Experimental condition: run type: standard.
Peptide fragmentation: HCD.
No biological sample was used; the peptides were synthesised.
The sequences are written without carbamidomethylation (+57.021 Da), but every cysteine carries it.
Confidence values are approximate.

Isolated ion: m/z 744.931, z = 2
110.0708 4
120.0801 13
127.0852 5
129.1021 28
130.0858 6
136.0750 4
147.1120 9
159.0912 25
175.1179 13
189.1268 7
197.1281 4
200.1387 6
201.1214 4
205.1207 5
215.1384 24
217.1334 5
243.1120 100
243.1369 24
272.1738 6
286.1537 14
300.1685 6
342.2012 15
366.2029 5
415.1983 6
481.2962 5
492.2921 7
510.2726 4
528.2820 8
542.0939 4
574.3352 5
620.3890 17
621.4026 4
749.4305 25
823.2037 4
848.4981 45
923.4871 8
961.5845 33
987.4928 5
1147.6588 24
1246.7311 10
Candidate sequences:
#1 LEVWLVEKIFGR | confident, 99%
Monoisotopic mass: 1487.8500 Da | Bonds covered: 8 of 11 | Residues the ladder does not order: L1-E2, I9-G11
Peak assignments:
110.0708 4 ?
120.0801 13 imm. F
127.0852 5 ?
129.1021 28 ?
130.0858 6 ?
136.0750 4 ?
147.1120 9 ?
159.0912 25 imm. W
175.1179 13 y1
189.1268 7 ?
197.1281 4 ?
200.1387 6 ?
201.1214 4 ?
205.1207 5 ?
215.1384 24 a2
217.1334 5 ?
243.1120 100 ?
243.1369 24 b2
272.1738 6 int. WL-CO
286.1537 14 int. VW
300.1685 6 int. WL
342.2012 15 b3
366.2029 5 ?
415.1983 6 int. EVW
481.2962 5 y8++
492.2921 7 y4
510.2726 4 b4-H2O
528.2820 8 b4
542.0939 4 ?
574.3352 5 y9++
620.3890 17 y5
621.4026 4 ?
749.4305 25 y6
823.2037 4 ?
848.4981 45 y7
923.4871 8 ?
961.5845 33 y8
987.4928 5 ?
1147.6588 24 y9
1246.7311 10 y10